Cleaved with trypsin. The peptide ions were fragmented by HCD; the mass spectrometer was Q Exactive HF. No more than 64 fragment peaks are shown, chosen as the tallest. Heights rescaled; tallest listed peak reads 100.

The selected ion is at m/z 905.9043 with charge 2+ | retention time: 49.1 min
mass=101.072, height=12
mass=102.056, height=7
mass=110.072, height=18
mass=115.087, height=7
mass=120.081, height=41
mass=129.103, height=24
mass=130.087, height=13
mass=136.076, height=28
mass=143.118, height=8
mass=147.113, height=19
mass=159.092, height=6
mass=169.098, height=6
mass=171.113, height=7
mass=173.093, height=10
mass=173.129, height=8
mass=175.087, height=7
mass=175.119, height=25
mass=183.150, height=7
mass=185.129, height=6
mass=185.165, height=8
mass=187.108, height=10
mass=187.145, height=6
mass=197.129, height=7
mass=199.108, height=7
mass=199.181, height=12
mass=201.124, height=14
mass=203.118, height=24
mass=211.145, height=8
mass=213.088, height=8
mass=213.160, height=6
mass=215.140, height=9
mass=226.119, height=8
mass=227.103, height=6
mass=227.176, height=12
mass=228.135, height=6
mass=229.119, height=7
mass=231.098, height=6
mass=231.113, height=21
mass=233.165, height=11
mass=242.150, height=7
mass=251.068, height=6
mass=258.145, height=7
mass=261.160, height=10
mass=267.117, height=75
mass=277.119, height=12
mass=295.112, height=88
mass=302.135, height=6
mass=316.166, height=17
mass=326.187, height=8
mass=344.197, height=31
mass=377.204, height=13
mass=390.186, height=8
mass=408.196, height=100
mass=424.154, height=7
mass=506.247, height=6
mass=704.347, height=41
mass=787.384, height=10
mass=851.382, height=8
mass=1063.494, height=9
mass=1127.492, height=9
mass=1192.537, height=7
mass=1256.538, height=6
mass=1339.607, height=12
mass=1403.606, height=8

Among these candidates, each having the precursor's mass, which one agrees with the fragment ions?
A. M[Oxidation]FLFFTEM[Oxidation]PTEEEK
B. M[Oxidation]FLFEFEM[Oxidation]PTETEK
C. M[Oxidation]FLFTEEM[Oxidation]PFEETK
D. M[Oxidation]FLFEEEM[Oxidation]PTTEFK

Final answer: B, M[Oxidation]FLFEFEM[Oxidation]PTETEK. Series b and y, matched ions: 5 for A, 10 for B, 7 for C and 6 for D.

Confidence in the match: 0.99
Marked peaks:
| m/z | ion |
|---|---|
| 147.113 | y_1 |
| 377.204 | y_3 |
| 506.247 | y_4 |
| 704.347 | y_6 |
| 851.382 | y_7 |
| 1127.492 | y_9 |
| 1256.538 | y_10 |
| 1403.606 | y_11 |
| 295.112 | b_2 |
| 408.196 | b_3 |
| 129.103 | y_1-H2O |
| 130.087 | y_1-NH3 |
| 258.145 | y_2-H2O |
| 787.384 | y_7-CH4SO |
| 1063.494 | y_9-CH4SO |
| 1192.537 | y_10-CH4SO |
| 1339.607 | y_11-CH4SO |
| 231.113 | b_2-CH4SO |
| 344.197 | b_3-CH4SO |
| 390.186 | b_3-H2O |
| 267.117 | a_2 |
| 171.113 | int PT-CO |
| 199.108 | int PT |
| 213.088 | int TE-H2O |
| 231.098 | int TE |
| 233.165 | int FL-CO |
| 261.160 | int FL |
| 277.119 | int FE |
| 424.154 | int FEM[Oxidation] |
| 102.056 | imm(E) |
| 120.081 | imm(F) |